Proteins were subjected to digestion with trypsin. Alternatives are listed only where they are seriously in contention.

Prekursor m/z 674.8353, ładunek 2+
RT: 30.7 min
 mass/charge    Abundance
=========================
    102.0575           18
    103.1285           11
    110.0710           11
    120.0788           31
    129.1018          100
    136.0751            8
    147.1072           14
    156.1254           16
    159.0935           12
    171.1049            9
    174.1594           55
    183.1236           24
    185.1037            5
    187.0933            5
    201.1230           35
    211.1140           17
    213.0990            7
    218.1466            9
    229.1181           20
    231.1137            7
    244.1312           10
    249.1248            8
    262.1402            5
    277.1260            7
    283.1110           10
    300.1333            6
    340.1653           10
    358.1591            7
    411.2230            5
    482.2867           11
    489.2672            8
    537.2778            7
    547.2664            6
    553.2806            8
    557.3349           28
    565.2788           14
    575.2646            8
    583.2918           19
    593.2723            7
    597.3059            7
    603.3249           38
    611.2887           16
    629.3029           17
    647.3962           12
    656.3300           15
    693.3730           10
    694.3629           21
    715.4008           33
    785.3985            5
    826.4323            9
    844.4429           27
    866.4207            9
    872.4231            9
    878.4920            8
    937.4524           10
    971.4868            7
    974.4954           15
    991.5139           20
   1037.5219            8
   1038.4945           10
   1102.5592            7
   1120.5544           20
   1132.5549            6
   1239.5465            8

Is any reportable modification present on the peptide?
None to report.

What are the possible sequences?
EVEFEGTPLEAK
Estimated probability: 99%

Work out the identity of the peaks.
218.15 [y2 +AK], 557.33 [y5 +PLE], 715.40 [y7 +GT], 844.44 [y8 +E], 991.51 [y9 +F], 1120.55 [y10 +E], 229.12 [b2 +EV], 358.16 [b3 +E], 129.10 [y1-H2O], 826.43 [y8-H2O], 974.50 [y9-NH3], 1102.56 [y10-H2O], 201.12 [a2], 411.22 [int(PLEA)], 120.08 [immonium F]